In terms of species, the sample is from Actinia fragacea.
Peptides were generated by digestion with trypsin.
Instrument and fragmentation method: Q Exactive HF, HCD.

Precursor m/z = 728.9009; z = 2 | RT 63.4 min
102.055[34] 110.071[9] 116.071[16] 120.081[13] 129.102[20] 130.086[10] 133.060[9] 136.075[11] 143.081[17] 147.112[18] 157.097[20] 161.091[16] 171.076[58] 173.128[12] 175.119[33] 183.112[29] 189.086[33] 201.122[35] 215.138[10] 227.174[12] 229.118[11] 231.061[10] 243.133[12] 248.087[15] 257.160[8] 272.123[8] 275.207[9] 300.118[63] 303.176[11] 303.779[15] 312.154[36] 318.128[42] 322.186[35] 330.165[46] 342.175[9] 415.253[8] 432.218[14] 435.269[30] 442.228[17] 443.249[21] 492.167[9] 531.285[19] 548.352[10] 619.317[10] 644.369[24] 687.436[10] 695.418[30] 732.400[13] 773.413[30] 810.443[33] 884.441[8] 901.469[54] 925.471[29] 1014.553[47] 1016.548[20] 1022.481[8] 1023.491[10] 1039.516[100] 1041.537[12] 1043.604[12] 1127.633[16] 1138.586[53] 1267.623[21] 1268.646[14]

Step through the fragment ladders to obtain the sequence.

The precursor's neutral mass is 1455.787 Da, given m/z 728.9009 and charge 2+.

Beginning at water plus a proton (19.018), read the y ions from the C-terminus:
y1 175.119: +156.101 = R
y2 303.176: +128.057 = Q
y3 432.218: +129.042 = E
y4 531.285: +99.067 = V
y5 644.369: +113.084 = L/I
y6 773.413: +129.044 = E
y7 901.469: +128.056 = Q
y8 1014.553: +113.084 = L/I
y9 1127.633: +113.080 = L/I
Interval from the last y ion to the full peptide (MH+): 329.16 = an unresolved gap

From the N-terminus, the b series, with one proton (1.007) as its origin:
b2 201.122: +200.115 = a gap that could be L/I + S, or T + V
b3 330.165: +129.043 = E
b4 443.249: +113.084 = L/I

Partial sequence: <200.115>ELLQELVEQR. L is written for L/I.

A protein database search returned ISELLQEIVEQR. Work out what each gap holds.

The gap of 200.115 is IS, calculated 200.116.
Whole peptide: calculated 1455.793 Da, measured 1455.787.

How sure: very strong
Ion assignments: y1 = 175.119; y2 = 303.176; y3 = 432.218; y4 = 531.285; y5 = 644.369; y6 = 773.413; y7 = 901.469; y8 = 1014.553; y9 = 1127.633; b2 = 201.122; b3 = 330.165; b4 = 443.249; y7-NH3 = 884.441; y7-H2O^2 = 442.228; b2-H2O = 183.112; b3-H2O = 312.154; a2 = 173.128; a4 = 415.253; imm(E) = 102.055
Likely co-fragmented peptide: STEVNDDFIIFR (2+), giving b2 = 189.086; b3 = 318.128; y2 = 322.186; y3 = 435.269; y4 = 548.352; y5 = 695.418; y6 = 810.443; y7 = 925.471; y8 = 1039.516; y9 = 1138.586; y10 = 1267.623